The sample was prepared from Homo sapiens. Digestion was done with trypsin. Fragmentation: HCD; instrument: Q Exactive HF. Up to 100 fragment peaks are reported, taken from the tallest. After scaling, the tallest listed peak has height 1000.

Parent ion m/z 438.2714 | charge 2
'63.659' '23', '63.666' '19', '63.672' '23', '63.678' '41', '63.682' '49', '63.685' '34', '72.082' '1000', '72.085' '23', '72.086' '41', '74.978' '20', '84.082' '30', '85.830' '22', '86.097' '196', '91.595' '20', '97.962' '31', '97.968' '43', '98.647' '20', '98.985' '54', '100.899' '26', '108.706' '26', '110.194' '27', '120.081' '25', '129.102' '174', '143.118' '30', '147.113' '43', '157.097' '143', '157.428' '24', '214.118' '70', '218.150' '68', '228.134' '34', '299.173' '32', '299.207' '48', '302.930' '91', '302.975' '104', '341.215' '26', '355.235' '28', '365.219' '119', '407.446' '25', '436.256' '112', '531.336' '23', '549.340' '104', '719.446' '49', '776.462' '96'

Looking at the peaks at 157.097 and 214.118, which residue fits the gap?
A difference of 57.021 is observed; it matches glycine (G), residue mass 57.021.

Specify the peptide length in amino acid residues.
9 residues in total.

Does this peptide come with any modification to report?
Modifications to report: none.

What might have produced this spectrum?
{"VGGLLAFAK": 0.99}

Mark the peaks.
72.08 is immonium V, 84.08 is immonium K-NH3, 86.10 is immonium L/I, 120.08 is immonium F, 129.10 is a2, 147.11 is y1, 157.10 is b2, 214.12 is b3, 218.15 is y2, 228.13 is internal-GGL, 355.24 is internal-GLLA, 365.22 is y3, 436.26 is y4, 549.34 is y5, 719.45 is y7, 776.46 is y8